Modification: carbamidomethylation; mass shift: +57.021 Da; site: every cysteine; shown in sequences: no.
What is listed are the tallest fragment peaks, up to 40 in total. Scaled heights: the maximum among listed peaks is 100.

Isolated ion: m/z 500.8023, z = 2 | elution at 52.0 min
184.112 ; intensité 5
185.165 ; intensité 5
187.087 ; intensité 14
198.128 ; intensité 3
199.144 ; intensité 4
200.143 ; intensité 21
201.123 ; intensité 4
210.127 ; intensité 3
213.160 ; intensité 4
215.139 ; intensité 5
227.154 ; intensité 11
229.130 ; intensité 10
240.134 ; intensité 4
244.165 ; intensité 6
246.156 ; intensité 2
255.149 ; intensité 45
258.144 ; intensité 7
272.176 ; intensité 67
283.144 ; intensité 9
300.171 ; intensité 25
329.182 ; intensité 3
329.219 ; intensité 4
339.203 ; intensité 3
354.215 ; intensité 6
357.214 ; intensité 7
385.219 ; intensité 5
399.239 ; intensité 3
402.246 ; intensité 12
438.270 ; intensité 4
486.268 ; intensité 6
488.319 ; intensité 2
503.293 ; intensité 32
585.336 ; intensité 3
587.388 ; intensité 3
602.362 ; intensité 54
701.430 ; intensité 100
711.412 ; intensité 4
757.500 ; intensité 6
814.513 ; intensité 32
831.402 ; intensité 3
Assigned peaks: 185.17 int. LV-CO, 199.14 int. VV, 201.12 int. VT, 213.16 int. LV, 229.13 y2-NH3, 240.13 int. VTG-H2O, 246.16 y2, 258.14 int. VTG, 272.18 a2, 300.17 b2, 329.18 int. TGVA, 357.21 int. VVTG, 385.22 y4-NH3, 399.24 b3, 402.25 y4, 486.27 y5-NH3, 503.29 y5, 585.34 y6-NH3, 602.36 y6, 701.43 y7, 814.51 y8
Candidates, best first: {"WLVVTGVAR": 0.99}
Mods: none
Chemical formula: C47H77N13O11
Calculated monoisotopic mass: 999.5866 Da
Precursor error: +3.5 ppm
Intensity explained: 71%
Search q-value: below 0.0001
Organism: Leishmania mexicana

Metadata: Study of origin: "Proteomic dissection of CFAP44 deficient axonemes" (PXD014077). The sample originates from Leishmania mexicana MHOM/GT/2001/U1103. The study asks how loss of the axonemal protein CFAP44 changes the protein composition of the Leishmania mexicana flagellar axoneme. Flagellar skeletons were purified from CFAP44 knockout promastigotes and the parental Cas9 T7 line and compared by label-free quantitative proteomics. Proteins were cut into peptides with trypsin. Tandem mass spectra were obtained on Q Exactive by means of HCD fragmentation.